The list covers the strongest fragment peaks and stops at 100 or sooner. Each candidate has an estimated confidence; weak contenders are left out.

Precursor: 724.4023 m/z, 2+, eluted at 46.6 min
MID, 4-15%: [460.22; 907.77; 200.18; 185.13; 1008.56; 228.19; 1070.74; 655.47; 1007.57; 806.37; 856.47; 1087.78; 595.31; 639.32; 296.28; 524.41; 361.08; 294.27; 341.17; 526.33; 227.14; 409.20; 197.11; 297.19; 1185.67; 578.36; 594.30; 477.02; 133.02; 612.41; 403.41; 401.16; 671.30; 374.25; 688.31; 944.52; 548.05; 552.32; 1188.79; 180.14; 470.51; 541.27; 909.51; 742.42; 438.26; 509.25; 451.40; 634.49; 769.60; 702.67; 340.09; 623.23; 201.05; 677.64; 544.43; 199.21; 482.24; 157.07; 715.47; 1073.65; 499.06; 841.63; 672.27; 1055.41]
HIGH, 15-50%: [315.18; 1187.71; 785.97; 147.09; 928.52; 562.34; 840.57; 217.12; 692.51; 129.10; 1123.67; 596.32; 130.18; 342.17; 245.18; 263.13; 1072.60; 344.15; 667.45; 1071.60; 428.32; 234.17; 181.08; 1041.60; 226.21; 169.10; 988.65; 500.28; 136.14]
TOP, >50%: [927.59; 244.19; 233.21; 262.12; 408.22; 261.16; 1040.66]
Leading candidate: FLM[+15.9949]LSANNLLAPK
Posterior probability: 0.99
Lower-ranked matches: n/a
Formula: C66H110N16O18S | Share of listed intensity explained: 42% | Bond coverage: 11 of 12 | Protein: DNA-directed RNA polymerase subunit beta' (rpoC, B8I5N3) | Location: 471-483 | Measured neutral mass: 1446.790 Da | Stretches of unproven order: F1-L2
Peak identities: 129.10 is y1-H2O | 147.09 is y1 | 226.21 is y2-H2O | 233.21 is a2 | 244.19 is y2 | 261.16 is b2 | 315.18 is y3 | 408.22 is b3 | 409.20 is b3 M+1 | 428.32 is y4 | 524.41 is y5-NH3 | 541.27 is y5 | 655.47 is y6 | 715.47 is parent-H2O²⁺ | 769.60 is y7 | 840.57 is y8 | 841.63 is y8 M+1 | 909.51 is y9-H2O | 927.59 is y9 | 928.52 is y9 M+1 | 1040.66 is y10 | 1041.60 is y10 M+1 | 1187.71 is y11 | 1188.79 is y11 M+1

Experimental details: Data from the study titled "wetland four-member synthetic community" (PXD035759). Digest: trypsin. Acquisition: HCD on LTQ Orbitrap Elite. Low-resolution MS/MS; allow 0.5 m/z on fragment masses.